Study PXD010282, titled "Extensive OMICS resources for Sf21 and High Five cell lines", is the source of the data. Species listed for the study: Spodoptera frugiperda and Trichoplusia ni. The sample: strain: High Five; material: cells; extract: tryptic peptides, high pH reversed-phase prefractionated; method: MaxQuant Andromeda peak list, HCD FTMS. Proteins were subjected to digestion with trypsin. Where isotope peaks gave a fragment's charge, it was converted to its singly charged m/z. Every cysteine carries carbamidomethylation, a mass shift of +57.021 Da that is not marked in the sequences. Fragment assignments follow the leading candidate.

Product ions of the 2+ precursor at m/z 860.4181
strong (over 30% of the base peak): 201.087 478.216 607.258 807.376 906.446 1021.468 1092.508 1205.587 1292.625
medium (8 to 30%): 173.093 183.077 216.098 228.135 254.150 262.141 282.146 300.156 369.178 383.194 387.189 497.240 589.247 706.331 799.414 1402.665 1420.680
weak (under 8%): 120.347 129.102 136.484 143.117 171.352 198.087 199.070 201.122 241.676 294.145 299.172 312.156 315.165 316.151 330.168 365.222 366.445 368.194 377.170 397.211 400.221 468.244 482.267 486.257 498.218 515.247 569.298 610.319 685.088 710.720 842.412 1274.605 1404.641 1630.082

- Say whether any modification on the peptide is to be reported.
  The answer is no.

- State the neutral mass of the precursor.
  The expression (m/z − 1.00728) × 2 evaluates to 1718.822 Da.

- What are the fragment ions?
  262.141 y2+ +DK, 377.170 y3+ +D, 478.216 y4+ +T, 607.258 y5+ +E, 706.331 y6+ +V, 807.376 y7+ +T, 906.446 y8+ +V, 1021.468 y9+ +D, 1092.508 y10+ +A, 1205.587 y11+ +L, 1292.625 y12+ +S, 1420.680 y13+ +Q, 201.087 b2+ +EA, 300.156 b3+ +V, 515.247 b5+ +QS, 129.102 y1-H2O+, 589.247 y5-H2O+, 1274.605 y12-H2O+, 1402.665 y13-H2O+, 183.077 b2-H2O+, 282.146 b3-H2O+, 497.240 b5-H2O+, 498.218 b5-NH3+, 610.319 b6-H2O+, 173.093 a2+, 198.087 int(QS-H2O), 201.122 int(SL), 216.098 int(QS), 228.135 int(VQ), 299.172 int(AVQ), 312.156 int(TVE-H2O), 315.165 int(VQS), 316.151 int(DVT), 330.168 int(TVE), 387.189 int(SLAD), 400.221 int(QSLA)

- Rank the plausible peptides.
    EAVQSLADVTVETDDK | 99%

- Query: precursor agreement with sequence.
  The deviation from the calculated m/z of 860.4178 is +0.4 ppm.

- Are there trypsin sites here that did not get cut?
  Zero.